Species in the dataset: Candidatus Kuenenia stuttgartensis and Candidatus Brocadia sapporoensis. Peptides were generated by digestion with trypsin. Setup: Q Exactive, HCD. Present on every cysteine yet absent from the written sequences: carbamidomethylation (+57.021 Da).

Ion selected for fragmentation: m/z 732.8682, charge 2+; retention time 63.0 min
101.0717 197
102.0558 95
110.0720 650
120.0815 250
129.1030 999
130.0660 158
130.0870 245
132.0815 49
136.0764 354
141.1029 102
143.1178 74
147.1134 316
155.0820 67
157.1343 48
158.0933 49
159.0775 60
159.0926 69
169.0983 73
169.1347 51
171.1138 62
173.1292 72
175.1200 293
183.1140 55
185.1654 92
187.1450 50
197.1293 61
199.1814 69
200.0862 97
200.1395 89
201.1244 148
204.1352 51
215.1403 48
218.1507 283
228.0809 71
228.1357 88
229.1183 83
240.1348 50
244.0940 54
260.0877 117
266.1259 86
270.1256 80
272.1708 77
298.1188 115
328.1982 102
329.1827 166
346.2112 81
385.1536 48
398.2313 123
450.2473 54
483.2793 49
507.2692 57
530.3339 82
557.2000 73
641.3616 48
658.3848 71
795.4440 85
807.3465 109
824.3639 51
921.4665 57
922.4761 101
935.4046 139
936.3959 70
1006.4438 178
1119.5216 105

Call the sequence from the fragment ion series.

The precursor at m/z 732.8682, charge 2+, has a neutral mass of 1463.722 Da.

y-ion series, C-terminus onward, starting at 19.018 (water plus a proton):
y1 147.1134: +128.0956 = K
y2 218.1507: +71.0373 = A
y3 346.2112: +128.0605 = Q
y5 530.3339: +184.1227 = tentatively A + L/I, order unknown
y6 658.3848: +128.0509 = Q
y7 795.4440: +137.0592 = H
Interval from the last y ion to the full peptide (MH+): 669.29 = a gap of unknown composition

b series, read from the N-terminus, beginning at a proton (1.007):
b? 298.1188: +297.1115 = a gap of unknown composition
b? 385.1536: +87.0348 = S
b? 557.2000: +172.0464 = tentatively D + G, order unknown
b? 807.3465: +250.1465 = tentatively H + L/I, order unknown
b? 935.4046: +128.0581 = Q
b? 1006.4438: +71.0392 = A
b? 1119.5216: +113.0778 = L/I
MH+ minus water minus the last b ion: 327.20 = a gap of unknown composition

Given the precursor mass, the b ion at 557.2000 and the y ion at 795.4440 break bonds that are 113.09 apart: L/I

These singly charged ions give only part of the sequence: (297.1115 Da)S(172.0464 Da)LHQALQAK. Any L could be I.

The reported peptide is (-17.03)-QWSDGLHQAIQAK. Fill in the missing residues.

297.1115: (-17.03)-QW, 297.111 by calculation
172.0464: DG, 172.048 by calculation
Calculated mass 1463.716 Da; observed 1463.722 Da.

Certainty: 99%
Labelled peaks: 101.07 [Imm-Q], 110.07 [Imm-H], 129.10 [y1-H2O], 130.09 [y1-NH3], 143.12 [internal GL-CO], 147.11 [y1], 159.09 [Imm-W], 171.11 [internal GL], 200.14 [y2-H2O], 201.12 [y2-NH3], 218.15 [y2], 260.09 [internal SDG], 266.13 [internal HQ], 270.13 [a2], 298.12 [b2], 328.20 [y3-H2O], 329.18 [y3-NH3], 346.21 [y3], 385.15 [b3], 398.23 [y7++], 450.25 [internal LHQA], 483.28 [y9++], 530.33 [y5], 557.20 [b5], 641.36 [y6-NH3], 658.38 [y6], 795.44 [y7], 807.35 [b7], 935.40 [b8], 1006.44 [b9], 1119.52 [b10]